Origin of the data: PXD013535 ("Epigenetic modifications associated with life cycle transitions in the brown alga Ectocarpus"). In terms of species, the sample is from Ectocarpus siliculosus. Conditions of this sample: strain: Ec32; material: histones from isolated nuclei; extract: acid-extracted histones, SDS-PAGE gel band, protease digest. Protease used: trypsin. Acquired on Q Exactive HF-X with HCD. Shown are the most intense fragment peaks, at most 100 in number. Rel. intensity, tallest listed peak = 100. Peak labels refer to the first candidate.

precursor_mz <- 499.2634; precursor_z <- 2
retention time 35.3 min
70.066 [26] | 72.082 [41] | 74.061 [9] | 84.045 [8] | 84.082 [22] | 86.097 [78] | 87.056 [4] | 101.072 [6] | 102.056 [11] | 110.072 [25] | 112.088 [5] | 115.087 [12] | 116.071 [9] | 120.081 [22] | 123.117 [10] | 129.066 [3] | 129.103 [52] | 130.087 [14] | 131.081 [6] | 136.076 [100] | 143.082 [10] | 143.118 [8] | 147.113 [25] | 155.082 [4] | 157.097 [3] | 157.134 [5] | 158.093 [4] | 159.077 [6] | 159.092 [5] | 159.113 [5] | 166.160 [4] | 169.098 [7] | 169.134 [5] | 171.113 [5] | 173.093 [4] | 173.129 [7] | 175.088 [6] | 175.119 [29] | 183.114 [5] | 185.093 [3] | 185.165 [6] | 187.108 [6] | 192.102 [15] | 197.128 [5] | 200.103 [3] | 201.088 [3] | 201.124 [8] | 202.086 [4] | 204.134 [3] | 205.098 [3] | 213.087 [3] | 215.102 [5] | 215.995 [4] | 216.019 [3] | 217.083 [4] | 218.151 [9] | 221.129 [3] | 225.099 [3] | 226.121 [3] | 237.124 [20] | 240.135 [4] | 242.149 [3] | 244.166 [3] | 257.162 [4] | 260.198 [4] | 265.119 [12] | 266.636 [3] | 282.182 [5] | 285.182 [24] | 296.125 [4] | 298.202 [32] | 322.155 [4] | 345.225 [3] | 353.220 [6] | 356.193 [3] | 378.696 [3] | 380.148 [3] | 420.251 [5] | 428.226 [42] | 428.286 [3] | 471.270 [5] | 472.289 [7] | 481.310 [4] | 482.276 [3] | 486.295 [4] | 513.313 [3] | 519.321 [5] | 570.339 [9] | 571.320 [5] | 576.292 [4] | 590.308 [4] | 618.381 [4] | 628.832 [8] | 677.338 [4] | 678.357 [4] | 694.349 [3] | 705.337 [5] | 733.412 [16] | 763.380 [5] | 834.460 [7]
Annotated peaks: 136.08 = immonium Y; 129.10 = y(1)-H2O; 72.08 = immonium V; 147.11 = y(1); 84.08 = immonium K-NH3; 237.12 = a(2); 733.41 = y(7); 130.09 = y(1)-NH3; 265.12 = b(2); 74.06 = immonium T; 834.46 = y(8); 519.32 = y(5); 420.25 = y(4); 618.38 = y(6); 380.15 = b(3)
First choice: YTDVVSSVK (high, 99%)
Formula: C44H72N10O16
Mass error: -0.5 ppm
Bond coverage: 6 of 8
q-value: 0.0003
Source protein: Mannitol 1-phosphate dehydrogenase (MPDH1, D7FMJ8)
Observed mass: 996.512 Da
Order not fixed by the main ion series: S6-V8
Probably co-isolated: AAVDSLENKGPAVAR (3+, m/z 499.94): 143.08 = b(2); 175.12 = y(1); 242.15 = b(3); 345.23 = y(3); 513.31 = y(5); 570.34 = y(6)